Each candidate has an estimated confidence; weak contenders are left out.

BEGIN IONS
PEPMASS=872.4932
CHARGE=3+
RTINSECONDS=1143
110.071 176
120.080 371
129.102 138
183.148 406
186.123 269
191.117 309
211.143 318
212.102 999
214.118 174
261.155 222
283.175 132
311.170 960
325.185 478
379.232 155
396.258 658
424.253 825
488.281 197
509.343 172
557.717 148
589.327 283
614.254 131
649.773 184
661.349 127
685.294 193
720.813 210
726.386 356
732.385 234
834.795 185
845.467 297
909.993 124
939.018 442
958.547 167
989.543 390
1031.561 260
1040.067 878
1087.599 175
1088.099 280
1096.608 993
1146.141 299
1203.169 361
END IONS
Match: LPNVLTTPIRPDLVNFVHTNLNK
Est. probability: 90%
Chemical formula: C119H195N33O33
Precursor mass error: -0.7 ppm
Bonds covered: 11 of 22
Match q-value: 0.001
Taxon: Dictyostelium discoideum
Measured neutral mass: 2614.458 Da
Residues whose order the peaks leave open: P8-V17, N20-L21, N22-K23
Interpreted peaks: 110.071 = imm(H), 120.080 = imm(F), 129.102 = y1-H2O, 183.148 = a2, 186.123 = int(NV-CO), 211.143 = b2, 212.102 = int(PN), 214.118 = int(NV), 261.155 = y2, 311.170 = int(PNV), 325.185 = b3, 396.258 = a4, 424.253 = b4, 488.281 = y4, 589.327 = y5, 726.386 = y6, 834.795 = y22 3+, 939.018 = y16 2+, 989.543 = y17 2+, 1031.561 = y18-NH3 2+, 1040.067 = y18 2+, 1087.599 = y19-H2O 2+, 1088.099 = y19-NH3 2+, 1096.608 = y19 2+, 1146.141 = y20 2+, 1203.169 = y21 2+

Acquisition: The study covers Dictyostelium discoideum and Salmonella enterica subsp. enterica serovar Typhimurium str. 14028S. Recorded for this sample: fraction: gel slice 6. The protein sample was treated with trypsin for digestion. Fragment spectra were generated by HCD and measured on Q Exactive.